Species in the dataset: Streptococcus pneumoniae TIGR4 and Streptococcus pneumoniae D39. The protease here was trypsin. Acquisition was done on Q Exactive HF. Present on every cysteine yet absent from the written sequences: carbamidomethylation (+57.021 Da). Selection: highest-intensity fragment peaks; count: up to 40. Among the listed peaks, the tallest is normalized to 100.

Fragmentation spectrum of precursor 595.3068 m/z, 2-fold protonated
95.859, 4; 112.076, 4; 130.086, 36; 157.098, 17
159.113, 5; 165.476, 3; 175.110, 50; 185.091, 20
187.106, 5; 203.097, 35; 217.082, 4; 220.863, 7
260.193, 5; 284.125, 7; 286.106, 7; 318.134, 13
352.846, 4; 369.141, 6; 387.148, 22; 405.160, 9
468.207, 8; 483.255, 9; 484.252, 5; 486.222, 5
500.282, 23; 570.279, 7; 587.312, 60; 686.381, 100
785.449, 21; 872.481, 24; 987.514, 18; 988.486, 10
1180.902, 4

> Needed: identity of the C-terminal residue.
Arginine [R].

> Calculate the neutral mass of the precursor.
Neutral mass: 1188.599 Da; formula: (m/z − 1.00728) × 2.

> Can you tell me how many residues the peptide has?
Residue count: 11.

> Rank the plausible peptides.
1. TTDSVVSPVER (high)

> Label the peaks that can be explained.
y4 at 500.282, y5 at 587.312, y6 at 686.381, y7 at 785.449, y8 at 872.481, y9 at 987.514, b4 at 405.160, y4-NH3 at 483.255, b2-H2O at 185.091, b4-H2O at 387.148, b5-H2O at 486.222, int. SV-CO at 159.113, int. SV at 187.106, int. TD at 217.082

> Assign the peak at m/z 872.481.
Ion y8 is the peak at m/z 872.481: the last 8 residues (SVVSPVER), charge 1+.